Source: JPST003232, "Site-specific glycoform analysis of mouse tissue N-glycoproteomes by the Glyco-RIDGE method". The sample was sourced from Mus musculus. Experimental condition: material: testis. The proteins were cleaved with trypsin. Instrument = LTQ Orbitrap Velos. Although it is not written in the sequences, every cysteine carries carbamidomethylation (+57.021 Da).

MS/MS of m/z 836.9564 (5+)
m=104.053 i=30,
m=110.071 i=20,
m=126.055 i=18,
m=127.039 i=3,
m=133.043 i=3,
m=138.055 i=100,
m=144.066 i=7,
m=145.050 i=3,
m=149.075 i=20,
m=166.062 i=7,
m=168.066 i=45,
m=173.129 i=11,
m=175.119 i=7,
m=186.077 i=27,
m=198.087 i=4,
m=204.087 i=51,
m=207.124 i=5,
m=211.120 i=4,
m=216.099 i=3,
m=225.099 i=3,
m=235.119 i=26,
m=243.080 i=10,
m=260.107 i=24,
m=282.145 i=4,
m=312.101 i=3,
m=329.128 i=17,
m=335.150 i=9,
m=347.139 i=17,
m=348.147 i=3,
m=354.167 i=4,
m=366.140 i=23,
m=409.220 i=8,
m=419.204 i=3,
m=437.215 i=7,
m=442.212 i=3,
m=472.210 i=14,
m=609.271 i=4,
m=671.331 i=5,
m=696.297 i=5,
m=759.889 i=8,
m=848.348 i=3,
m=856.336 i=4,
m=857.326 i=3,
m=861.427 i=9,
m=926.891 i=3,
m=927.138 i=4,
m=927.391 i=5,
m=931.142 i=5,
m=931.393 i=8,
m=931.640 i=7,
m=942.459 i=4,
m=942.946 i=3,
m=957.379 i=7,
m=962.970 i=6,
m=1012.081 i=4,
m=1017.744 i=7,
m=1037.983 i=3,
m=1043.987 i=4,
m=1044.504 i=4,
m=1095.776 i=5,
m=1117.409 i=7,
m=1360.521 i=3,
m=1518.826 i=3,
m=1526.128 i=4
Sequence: MQSLPTTHPHPHSSSRPQSHTSN(deam)QCNQCTCSHHCR
Estimated confidence: less likely
Runners-up: MQSLPTTHPHPHSSSRPQSHTSNQCN(deam)QCTCSHHCR [less likely]; MQSLPTTHPHPHSSSRPQSHTSNQCNQ(deam)CTCSHHCR [less likely]; MQSLPTTHPHPHSSSRPQ(deam)SHTSNQCNQCTCSHHCR [less likely]
Peak annotations for the leading candidate:
m=104.053 i=30 "M immonium",
m=110.071 i=20 "H immonium",
m=126.055 i=18 "unknown",
m=127.039 i=3 "unknown",
m=133.043 i=3 "C(cam) immonium",
m=138.055 i=100 "unknown",
m=144.066 i=7 "unknown",
m=145.050 i=3 "unknown",
m=149.075 i=20 "unknown",
m=166.062 i=7 "unknown",
m=168.066 i=45 "unknown",
m=173.129 i=11 "unknown",
m=175.119 i=7 "y1",
m=186.077 i=27 "unknown",
m=198.087 i=4 "unknown",
m=204.087 i=51 "unknown",
m=207.124 i=5 "unknown",
m=211.120 i=4 "unknown",
m=216.099 i=3 "unknown",
m=225.099 i=3 "unknown",
m=235.119 i=26 "unknown",
m=243.080 i=10 "b2-NH3",
m=260.107 i=24 "b2",
m=282.145 i=4 "unknown",
m=312.101 i=3 "unknown",
m=329.128 i=17 "b3-H2O",
m=335.150 i=9 "y2",
m=347.139 i=17 "b3",
m=348.147 i=3 "unknown",
m=354.167 i=4 "unknown",
m=366.140 i=23 "unknown",
m=409.220 i=8 "unknown",
m=419.204 i=3 "unknown",
m=437.215 i=7 "internal PTTH",
m=442.212 i=3 "b4-H2O",
m=472.210 i=14 "y3",
m=609.271 i=4 "y4",
m=671.331 i=5 "internal PTTHPH",
m=696.297 i=5 "y5",
m=759.889 i=8 "unknown",
m=848.348 i=3 "unknown",
m=856.336 i=4 "y6",
m=857.326 i=3 "unknown",
m=861.427 i=9 "unknown",
m=926.891 i=3 "unknown",
m=927.138 i=4 "unknown",
m=927.391 i=5 "unknown",
m=931.142 i=5 "unknown",
m=931.393 i=8 "unknown",
m=931.640 i=7 "unknown",
m=942.459 i=4 "unknown",
m=942.946 i=3 "unknown",
m=957.379 i=7 "y7",
m=962.970 i=6 "unknown",
m=1012.081 i=4 "unknown",
m=1017.744 i=7 "y25(3+)",
m=1037.983 i=3 "unknown",
m=1043.987 i=4 "unknown",
m=1044.504 i=4 "unknown",
m=1095.776 i=5 "y27(3+)",
m=1117.409 i=7 "y8",
m=1360.521 i=3 "unknown",
m=1518.826 i=3 "unknown",
m=1526.128 i=4 "y25(2+)"